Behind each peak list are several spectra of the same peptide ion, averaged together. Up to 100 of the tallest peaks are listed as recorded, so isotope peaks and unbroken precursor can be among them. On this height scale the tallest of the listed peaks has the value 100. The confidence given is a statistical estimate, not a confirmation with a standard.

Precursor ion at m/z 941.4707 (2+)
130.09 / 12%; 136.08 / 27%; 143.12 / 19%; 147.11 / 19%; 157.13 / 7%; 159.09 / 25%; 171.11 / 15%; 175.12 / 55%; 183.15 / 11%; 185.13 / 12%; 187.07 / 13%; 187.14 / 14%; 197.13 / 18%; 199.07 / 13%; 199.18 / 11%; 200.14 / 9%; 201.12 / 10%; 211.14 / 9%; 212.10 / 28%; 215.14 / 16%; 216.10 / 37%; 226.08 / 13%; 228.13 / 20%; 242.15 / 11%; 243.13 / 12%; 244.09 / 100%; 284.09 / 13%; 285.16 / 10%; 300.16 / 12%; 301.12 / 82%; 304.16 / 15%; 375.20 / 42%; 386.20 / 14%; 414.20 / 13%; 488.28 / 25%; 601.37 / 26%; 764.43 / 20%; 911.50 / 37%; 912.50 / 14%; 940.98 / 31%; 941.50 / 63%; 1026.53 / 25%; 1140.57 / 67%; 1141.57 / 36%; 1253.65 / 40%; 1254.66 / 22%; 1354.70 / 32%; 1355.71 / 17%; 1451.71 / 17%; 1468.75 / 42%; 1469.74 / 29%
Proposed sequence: NEGLNTLNDFYLLAER - secure
Elemental formula: C83H128N22O28 | Explained intensity: 80% | Cleavages seen: 14 of 15 | From protein: Lipopolysaccharide core heptose(II) kinase WaaY (waaY, P27240) | Residues: 94-109 | Stretches of unproven order: N1-E2
Peak labels: y(1) 175.12, y(2) 304.16, y(3) 375.20, y(4) 488.28, y(5) 601.37, y(6) 764.43, y(7) 911.50, y(8) 1026.53, y(9) 1140.57, y(10) 1253.65, y(11) 1354.70, y(12) 1468.75, b(2) 244.09, b(3) 301.12, b(4) 414.20, y(12)-NH3 1451.71, b(2)-H2O 226.08, b(3)-NH3 284.09, a(2) 216.10, a(4) 386.20, int GL-CO 143.12, int LA-CO 157.13, int GL 171.11, int LA 185.13, int EG 187.07, int TL-CO 187.14, int TL-H2O 197.13, int LN-CO 200.14, int TL 215.14, int LN 228.13, int GLN 285.16, int EGL 300.16, Imm-Y 136.08, y(7) iso1 912.50, y(9) iso1 1141.57, y(10) iso1 1254.66, y(11) iso1 1355.71, y(12) iso1 1469.74

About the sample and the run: Sampled organism(s): Escherichia coli. Fragmentation | HCD.